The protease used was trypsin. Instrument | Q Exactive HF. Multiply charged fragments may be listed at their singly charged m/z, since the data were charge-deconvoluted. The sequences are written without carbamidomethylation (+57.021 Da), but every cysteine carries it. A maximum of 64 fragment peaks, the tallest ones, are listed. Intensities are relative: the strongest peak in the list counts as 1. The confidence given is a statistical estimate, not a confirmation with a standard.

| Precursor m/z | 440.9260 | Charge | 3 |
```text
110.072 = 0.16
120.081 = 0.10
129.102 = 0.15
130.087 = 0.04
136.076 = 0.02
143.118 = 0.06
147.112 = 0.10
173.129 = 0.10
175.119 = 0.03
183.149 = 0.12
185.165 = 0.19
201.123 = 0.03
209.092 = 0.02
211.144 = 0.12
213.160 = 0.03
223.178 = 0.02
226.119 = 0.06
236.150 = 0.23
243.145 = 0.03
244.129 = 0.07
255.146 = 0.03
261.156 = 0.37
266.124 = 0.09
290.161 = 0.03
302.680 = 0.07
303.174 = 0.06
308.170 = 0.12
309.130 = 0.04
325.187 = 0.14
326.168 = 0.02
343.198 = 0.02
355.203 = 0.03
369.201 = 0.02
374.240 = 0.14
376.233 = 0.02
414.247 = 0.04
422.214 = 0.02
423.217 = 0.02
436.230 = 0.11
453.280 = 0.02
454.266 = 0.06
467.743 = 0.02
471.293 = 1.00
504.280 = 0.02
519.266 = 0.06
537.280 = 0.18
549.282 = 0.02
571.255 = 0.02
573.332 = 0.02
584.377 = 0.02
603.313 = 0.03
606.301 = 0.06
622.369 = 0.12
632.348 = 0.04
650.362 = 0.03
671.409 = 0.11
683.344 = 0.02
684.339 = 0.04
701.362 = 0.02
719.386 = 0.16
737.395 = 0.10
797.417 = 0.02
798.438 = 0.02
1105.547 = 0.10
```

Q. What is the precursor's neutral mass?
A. A neutral mass of 1319.756 Da follows from (m/z − 1.00728) × 3.

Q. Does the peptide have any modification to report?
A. No modifications to list.

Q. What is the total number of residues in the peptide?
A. Number of residues: 12.

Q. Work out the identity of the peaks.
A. 471.29 (y_4), 261.16 (y_2), 236.15 (y_4 2+), 537.28 (b_5), 719.39 (b_7-H2O), 110.07 (H immonium), 129.10 (y_1-H2O), 374.24 (y_3), 325.19 (PLN internal), 308.17 (b_3), 622.37 (a_6), 183.15 (IP-CO internal), 211.14 (IP internal), 671.41 (y_6), 436.23 (b_4), 737.40 (b_7), 173.13 (IS-CO internal), 147.11 (y_1), 266.12 (HQ internal), 244.13 (y_2-NH3), 519.27 (b_5-H2O), 143.12 (a_2), 454.27 (y_4-NH3), 130.09 (y_1-NH3), 632.35 (b_6-H2O), 650.36 (b_6), 290.16 (b_3-H2O), 201.12 (IS internal), 243.15 (y_2-H2O), 584.38 (y_5), 343.20 (QTI internal), 369.20 (b_7 2+), 453.28 (y_4-H2O)

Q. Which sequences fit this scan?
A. GIHQTISIPLNK (99%)

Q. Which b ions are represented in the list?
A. b3, b4, b5, b6 and b7.

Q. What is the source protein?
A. N-acetyltransferase domain-containing protein (SMACR_01258, A0A8S8ZUM6), residues 771 to 782.